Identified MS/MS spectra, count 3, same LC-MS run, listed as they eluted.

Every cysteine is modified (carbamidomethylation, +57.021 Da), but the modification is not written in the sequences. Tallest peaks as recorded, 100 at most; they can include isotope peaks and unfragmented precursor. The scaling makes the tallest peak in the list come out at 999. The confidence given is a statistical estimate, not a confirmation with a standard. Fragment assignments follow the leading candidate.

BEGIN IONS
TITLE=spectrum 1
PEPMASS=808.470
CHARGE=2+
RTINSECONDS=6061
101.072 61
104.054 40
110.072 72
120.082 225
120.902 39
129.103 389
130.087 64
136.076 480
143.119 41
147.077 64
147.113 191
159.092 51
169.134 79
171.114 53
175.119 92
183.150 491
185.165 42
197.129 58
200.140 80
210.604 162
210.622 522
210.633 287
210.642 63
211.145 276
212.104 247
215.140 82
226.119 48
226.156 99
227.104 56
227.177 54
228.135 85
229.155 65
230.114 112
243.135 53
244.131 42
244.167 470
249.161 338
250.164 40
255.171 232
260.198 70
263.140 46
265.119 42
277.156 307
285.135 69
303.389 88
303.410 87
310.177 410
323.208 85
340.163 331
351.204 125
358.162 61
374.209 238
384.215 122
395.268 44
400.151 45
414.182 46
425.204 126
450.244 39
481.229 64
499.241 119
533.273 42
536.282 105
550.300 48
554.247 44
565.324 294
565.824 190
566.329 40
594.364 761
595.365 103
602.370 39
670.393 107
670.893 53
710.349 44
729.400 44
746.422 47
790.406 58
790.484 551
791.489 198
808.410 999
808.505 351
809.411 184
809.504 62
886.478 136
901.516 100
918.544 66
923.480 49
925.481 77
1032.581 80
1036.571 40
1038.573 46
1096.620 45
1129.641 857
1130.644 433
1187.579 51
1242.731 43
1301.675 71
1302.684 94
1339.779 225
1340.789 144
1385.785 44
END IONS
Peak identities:
  101.072 imm(Q)
  129.103 y1-H2O
  130.087 y1-NH3
  136.076 imm(Y)
  147.113 y1
  169.134 internal PV-CO
  183.150 internal LP-CO
  197.129 internal PV
  211.145 internal LP
  212.104 internal PN
  226.119 internal QP
  226.156 y2-H2O
  244.167 y2
  249.161 a2
  250.164 a2 iso1
  277.156 b2
  340.163 internal PNQ
  351.204 internal PVPG
  374.209 b3
  536.282 internal PNQPV
  550.300 internal PLPNQ
  565.324 y11²⁺
  565.824 y11²⁺ iso1
  566.329 y11²⁺ iso2
  594.364 y6
  595.365 y6 iso1
  670.393 y13²⁺
  670.893 y13²⁺ iso1
  790.484 y8
  791.489 y8 iso1
  901.516 y9-NH3
  918.544 y9
  1032.581 y10
  1129.641 y11
  1130.644 y11 iso1
  1242.731 y12
  1339.779 y13
  1340.789 y13 iso1
Peptide call: YLPLPNQPVPGPVPK (prob. 0.99)
Theoretical neutral mass: 1614.9134 Da
Matched intensity: 56%
Bond coverage: 9 of 14
Protein match: Beta-galactosidase (Ect3, Q9VGE7)

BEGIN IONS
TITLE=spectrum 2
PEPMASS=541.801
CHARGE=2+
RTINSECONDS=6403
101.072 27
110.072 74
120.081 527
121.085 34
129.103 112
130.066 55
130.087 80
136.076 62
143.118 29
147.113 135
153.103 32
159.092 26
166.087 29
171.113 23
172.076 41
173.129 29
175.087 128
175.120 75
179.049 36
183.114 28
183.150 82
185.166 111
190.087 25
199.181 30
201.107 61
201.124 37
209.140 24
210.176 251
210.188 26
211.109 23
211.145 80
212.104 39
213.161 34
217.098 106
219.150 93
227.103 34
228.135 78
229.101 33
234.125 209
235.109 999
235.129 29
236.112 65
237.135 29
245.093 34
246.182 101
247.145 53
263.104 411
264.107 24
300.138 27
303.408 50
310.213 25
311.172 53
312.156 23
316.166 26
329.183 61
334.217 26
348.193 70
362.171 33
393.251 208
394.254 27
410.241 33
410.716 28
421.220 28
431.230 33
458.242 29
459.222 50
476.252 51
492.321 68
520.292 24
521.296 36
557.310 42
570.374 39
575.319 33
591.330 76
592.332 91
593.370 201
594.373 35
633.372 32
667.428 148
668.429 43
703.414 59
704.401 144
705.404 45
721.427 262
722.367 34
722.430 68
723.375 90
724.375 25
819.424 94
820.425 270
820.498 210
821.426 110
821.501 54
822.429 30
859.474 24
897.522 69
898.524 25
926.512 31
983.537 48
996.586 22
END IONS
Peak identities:
  101.072 imm(Q)
  120.081 imm(F)
  121.085 imm(F) iso1
  129.103 y1-H2O
  130.087 y1-NH3
  147.113 y1
  173.129 internal TV-CO
  183.114 internal TV-H2O
  201.124 internal TV
  219.150 internal FV-CO
  228.135 internal VQ
  235.109 a2
  236.112 a2 iso1
  245.093 b2-H2O
  246.182 y2
  247.145 internal FV
  263.104 b2
  264.107 b2 iso1
  311.172 internal VQT-H2O
  329.183 internal VQT
  348.193 internal TVF
  362.171 b3
  393.251 y3
  394.254 y3 iso1
  476.252 internal FVQT
  492.321 y4
  593.370 y5
  594.373 y5 iso1
  703.414 y6-H2O
  704.401 y6-NH3
  705.404 y6-NH3 iso1
  721.427 y6
  722.430 y6 iso1
  820.498 y7
  821.501 y7 iso1
Peptide call: DFVQTVFVK (prob. 0.99)
Theoretical neutral mass: 1081.5808 Da
Matched intensity: 55%
Bond coverage: 7 of 8
Protein match: NAD kinase 2, mitochondrial (Nadk2, A0A0B4KEG0)

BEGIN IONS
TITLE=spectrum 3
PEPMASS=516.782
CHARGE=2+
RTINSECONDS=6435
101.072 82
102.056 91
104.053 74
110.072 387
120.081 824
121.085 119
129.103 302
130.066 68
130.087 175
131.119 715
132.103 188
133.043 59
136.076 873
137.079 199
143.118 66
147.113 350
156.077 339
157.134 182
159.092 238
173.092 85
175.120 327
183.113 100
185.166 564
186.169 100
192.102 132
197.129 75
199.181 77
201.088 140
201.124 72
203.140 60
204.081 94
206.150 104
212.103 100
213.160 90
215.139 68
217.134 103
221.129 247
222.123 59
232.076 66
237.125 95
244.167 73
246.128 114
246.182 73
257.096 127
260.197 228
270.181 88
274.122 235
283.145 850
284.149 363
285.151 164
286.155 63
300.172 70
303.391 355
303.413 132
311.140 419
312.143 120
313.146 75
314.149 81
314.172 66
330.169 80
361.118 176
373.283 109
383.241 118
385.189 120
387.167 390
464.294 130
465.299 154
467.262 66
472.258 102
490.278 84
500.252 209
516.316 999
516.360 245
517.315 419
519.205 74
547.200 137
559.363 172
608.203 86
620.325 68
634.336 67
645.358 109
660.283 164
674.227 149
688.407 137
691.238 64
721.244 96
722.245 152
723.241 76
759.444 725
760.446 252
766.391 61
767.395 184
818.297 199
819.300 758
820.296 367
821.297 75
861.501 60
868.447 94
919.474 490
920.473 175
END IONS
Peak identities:
  102.056 imm(E)
  129.103 y1-H2O
  130.087 y1-NH3
  133.043 imm(C(cam))
  147.113 y1
  159.092 imm(W)
  246.128 a2
  260.197 y2
  274.122 b2
  373.283 y3
  559.363 y4
  660.283 b5
  688.407 y5
  759.444 y6
  760.446 y6 iso1
  868.447 b7-H2O
  919.474 y7
  920.473 y7 iso1
Peptide call: LCAEWIIK (prob. 0.99)
Theoretical neutral mass: 1031.5474 Da
Matched intensity: 20%
Bond coverage: 7 of 7

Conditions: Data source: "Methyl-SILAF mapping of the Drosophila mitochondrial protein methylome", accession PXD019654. The sample under study is from Drosophila melanogaster. Protein digestion was performed with trypsin. The data were collected using HCD fragmentation.